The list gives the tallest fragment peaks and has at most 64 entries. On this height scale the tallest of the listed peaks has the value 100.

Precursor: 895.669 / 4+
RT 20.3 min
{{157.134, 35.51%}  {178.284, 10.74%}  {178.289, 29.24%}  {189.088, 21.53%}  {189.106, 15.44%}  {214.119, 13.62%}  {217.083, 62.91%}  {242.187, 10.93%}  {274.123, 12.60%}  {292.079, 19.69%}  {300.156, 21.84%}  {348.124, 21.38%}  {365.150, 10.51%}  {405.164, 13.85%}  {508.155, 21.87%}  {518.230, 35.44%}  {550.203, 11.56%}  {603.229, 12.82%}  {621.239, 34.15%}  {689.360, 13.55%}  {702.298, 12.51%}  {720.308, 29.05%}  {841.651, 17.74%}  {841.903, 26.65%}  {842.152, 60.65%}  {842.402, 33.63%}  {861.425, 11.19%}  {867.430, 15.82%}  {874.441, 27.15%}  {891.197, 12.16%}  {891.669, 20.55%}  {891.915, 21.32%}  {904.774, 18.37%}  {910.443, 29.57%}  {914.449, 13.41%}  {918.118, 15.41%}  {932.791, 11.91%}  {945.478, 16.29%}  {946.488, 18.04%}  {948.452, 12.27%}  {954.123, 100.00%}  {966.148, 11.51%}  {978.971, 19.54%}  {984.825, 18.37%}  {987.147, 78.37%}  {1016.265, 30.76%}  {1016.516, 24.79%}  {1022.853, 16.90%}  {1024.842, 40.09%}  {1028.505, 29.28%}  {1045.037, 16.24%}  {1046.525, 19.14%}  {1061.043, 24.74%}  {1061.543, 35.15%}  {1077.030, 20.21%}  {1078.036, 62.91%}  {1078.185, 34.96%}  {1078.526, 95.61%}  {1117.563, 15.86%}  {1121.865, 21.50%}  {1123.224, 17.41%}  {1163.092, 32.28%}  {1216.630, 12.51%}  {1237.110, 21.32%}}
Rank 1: SEMC[+57.0215]LVMEQM[+15.9949]GLVVEAHHHEVATAGQNEVATR - 0.75; SEMC[+57.0215]LVM[+15.9949]EQMGLVVEAHHHEVATAGQNEVATR - 0.25
The fragments leave the site open.
Source protein: Glutamine synthetase (glnA, P0A9C7); Taxon: Escherichia coli; Observed mass: 3578.647 Da
Fragment annotation (top candidate):
y6 689.360
y8 874.441
y9 945.478
y10 1046.525
y11 1117.563
y12 1216.630
y17++ 914.449
y18++ 978.971
y19++ 1028.505
y20++ 1078.036
y22++ 1163.092
y24+++ 867.430
y25+++ 910.443
y26+++ 954.123
y27+++ 987.147
y28+++ 1024.842
y29+++ 1078.185
y30+++ 1121.865
y30++++ 841.651
b2 217.083
b3 348.124
b4 508.155
b5 621.239
b6 720.308
b5-H2O 603.229
b6-H2O 702.298
a2 189.088
C[+57.0215]L internal 274.123
MC[+57.0215] internal 292.079
VEA internal 300.156
MC[+57.0215]L internal 405.164
y30++++ M+1 841.903
y30++++ M+2 842.152
y30++++ M+3 842.402
y9 M+1 946.488
y29+++ M+1 1078.526

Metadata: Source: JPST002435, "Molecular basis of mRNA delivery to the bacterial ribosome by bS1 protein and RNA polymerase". The sample derives from Escherichia coli. The sample: fraction: peptide SEC fraction 6. Digestion: trypsin. Fragmentation was carried out by HCD, with Orbitrap Fusion Lumos as the instrument.